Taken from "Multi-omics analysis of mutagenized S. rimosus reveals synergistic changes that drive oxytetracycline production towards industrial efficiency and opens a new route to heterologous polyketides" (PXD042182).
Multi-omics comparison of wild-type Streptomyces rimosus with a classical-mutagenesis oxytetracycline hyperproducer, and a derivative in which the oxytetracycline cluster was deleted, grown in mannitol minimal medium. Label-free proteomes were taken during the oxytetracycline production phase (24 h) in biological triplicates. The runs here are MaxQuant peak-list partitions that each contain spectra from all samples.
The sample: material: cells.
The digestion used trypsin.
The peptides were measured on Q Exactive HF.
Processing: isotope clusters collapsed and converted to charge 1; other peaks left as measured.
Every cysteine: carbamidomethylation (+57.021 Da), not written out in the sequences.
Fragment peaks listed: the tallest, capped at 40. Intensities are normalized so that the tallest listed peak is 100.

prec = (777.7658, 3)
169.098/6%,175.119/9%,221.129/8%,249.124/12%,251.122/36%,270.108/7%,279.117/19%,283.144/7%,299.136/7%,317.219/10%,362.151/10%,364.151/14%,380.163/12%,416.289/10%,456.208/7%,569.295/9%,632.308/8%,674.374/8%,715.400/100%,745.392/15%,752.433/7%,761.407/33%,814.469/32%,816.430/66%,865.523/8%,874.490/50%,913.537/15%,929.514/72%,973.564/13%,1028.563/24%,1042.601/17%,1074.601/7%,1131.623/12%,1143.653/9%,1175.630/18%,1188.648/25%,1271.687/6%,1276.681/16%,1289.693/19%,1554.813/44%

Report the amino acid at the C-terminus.
K (lysine).

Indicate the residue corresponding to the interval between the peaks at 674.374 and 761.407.
That is a gap of 87.033, so it matches serine (S) (residue mass 87.032).

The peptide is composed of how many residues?
A total of 23 residues.

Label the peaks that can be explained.
y3 317.219, y4 416.289, y6 674.374, y7 761.407, y8 874.490, y9 973.564, y10 1074.601, y11 1131.623, y12 1188.648, y13 1289.693, b6 632.308, b7 745.392, b8 816.430, b9 929.514, b10 1042.601, b11 1143.653, y13-H2O 1271.687, b8-CH4SO 752.433

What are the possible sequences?
KAM[+15.9949]LGDIAILTGGTVISEEVGLK
Certainty: high

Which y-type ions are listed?
y3, y4, y6, y7, y8, y9, y10, y11, y12 and y13.

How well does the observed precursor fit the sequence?
The calculated m/z equals 777.7662; accordingly, the error equals -0.5 ppm.

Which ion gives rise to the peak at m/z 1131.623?
It is y11 at m/z 1131.623: the last 11 residues (GTVISEEVGLK), charge 1+.

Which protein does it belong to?
Chaperonin GroEL (groL1, A0ABY3Z162), residues 284 to 306.